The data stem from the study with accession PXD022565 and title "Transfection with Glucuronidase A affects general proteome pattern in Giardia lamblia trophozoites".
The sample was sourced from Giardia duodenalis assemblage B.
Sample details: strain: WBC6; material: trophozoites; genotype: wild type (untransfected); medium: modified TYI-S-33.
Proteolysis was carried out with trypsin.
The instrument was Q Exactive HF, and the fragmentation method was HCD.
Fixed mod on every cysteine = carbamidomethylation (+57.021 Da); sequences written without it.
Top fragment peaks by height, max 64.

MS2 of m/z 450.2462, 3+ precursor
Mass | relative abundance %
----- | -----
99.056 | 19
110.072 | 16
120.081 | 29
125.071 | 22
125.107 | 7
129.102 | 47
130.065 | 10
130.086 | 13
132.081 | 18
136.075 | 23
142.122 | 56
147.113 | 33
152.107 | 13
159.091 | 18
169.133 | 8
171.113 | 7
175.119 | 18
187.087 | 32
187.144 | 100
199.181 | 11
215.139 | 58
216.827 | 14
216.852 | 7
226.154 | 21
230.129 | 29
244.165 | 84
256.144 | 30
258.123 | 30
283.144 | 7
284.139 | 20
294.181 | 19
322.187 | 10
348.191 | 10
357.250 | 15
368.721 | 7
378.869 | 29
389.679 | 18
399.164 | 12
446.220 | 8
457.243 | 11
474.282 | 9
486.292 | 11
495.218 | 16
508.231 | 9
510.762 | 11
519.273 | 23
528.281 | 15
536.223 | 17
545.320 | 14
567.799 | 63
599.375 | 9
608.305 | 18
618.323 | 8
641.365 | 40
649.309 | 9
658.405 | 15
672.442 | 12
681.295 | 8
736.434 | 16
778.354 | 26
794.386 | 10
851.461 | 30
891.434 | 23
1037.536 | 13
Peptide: ITPWDHIELPK (99%)
Modifications: none | Molecular formula: C64H97N15O17 | Calculated mass: 1347.7187 Da | Cleavages seen: 10 of 10 | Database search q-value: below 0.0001 | Precursor neutral mass: 1347.717 Da | Order not fixed by the main ion series: none
Fragment annotation: 110.072 (immonium H) | 129.102 (y_1-H2O+) | 130.086 (y_1-NH3+) | 147.113 (y_1+) | 159.091 (immonium W) | 187.144 (a_2+) | 215.139 (b_2+) | 226.154 (y_2-H2O+) | 244.165 (y_2+) | 256.144 (internal PW-CO) | 284.139 (internal PW) | 294.181 (b_3-H2O+) | 357.250 (y_3+) | 368.721 (y_6++) | 378.869 (y_9+++) | 399.164 (internal PWD) | 486.292 (y_4+) | 495.218 (internal DHIE) | 510.762 (y_8-NH3++) | 519.273 (y_8++) | 536.223 (internal PWDH) | 567.799 (y_9++) | 599.375 (y_5+) | 618.323 (y_10++) | 649.309 (internal PWDHI) | 736.434 (y_6+) | 778.354 (internal PWDHIE) | 851.461 (y_7+) | 1037.536 (y_8+)